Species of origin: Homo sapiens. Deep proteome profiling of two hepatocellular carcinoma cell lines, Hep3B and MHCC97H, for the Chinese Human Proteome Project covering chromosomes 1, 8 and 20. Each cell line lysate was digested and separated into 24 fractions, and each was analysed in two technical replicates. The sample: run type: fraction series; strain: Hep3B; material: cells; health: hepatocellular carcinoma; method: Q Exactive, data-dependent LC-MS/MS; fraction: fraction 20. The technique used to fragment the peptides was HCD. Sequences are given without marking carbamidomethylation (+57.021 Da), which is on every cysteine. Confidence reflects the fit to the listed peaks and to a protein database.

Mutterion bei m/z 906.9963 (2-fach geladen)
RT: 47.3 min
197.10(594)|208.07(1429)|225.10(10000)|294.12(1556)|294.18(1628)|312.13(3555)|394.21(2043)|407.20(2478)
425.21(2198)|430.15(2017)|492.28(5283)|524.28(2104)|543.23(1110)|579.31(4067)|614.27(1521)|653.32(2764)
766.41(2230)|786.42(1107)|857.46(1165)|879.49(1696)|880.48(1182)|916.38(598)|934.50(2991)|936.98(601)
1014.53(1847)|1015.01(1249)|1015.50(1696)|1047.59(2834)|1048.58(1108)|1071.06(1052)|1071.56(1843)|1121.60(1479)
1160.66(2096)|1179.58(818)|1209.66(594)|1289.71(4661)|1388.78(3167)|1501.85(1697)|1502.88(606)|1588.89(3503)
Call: SHSLVELLNQISPTFK
How sure: 0.99
Close rivals: none found
Mods: none
Chemical formula: C82H133N21O25
Calculated monoisotopic mass: 1811.9781 Da
Precursor error: -0.1 ppm
Protein: Clustered mitochondria protein homolog (CLUH, O75153)
Precursor neutral mass: 1811.978 Da
Order not shown by the fragments: S1-H2, N9-Q10, P13-T14, F15-K16
Peak labels:
197.10  a_2
225.10  b_2
294.12  b_3-H2O
294.18  y_2
312.13  b_3
407.20  b_4-H2O
425.21  b_4
492.28  y_4
524.28  b_5
579.31  y_5
653.32  b_6
766.41  b_7
879.49  b_8
934.50  y_8
1047.59  y_9
1121.60  b_10
1160.66  y_10
1289.71  y_11
1388.78  y_12
1501.85  y_13
1588.89  y_14